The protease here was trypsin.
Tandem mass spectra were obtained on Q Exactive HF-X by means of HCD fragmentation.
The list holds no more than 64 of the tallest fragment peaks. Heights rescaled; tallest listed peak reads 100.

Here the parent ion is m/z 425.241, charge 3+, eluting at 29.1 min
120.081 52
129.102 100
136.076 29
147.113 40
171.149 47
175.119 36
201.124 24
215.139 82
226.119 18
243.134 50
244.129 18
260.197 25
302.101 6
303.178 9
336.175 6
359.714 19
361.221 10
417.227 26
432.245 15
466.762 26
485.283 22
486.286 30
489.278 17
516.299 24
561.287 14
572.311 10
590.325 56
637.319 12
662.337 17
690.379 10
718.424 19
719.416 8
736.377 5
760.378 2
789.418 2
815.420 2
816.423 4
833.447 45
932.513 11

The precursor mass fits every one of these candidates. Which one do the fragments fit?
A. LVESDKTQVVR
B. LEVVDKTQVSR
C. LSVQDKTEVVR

The answer is LEVVDKTQVSR, option B. b and y ion matches: 3 for A, 12 for B and 2 for C.

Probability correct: 99%
Peak labels:
a2: 215.139
y5: 590.325
b2: 243.134
y7: 833.447
y1: 175.119
y8^2: 466.762
y7^2: 417.227
y9^2: 516.299
y6^2: 359.714
y6: 718.424
internal-DK: 244.129
y4: 489.278
y8: 932.513
y3: 361.221
y5-18: 572.311
y7-17: 816.423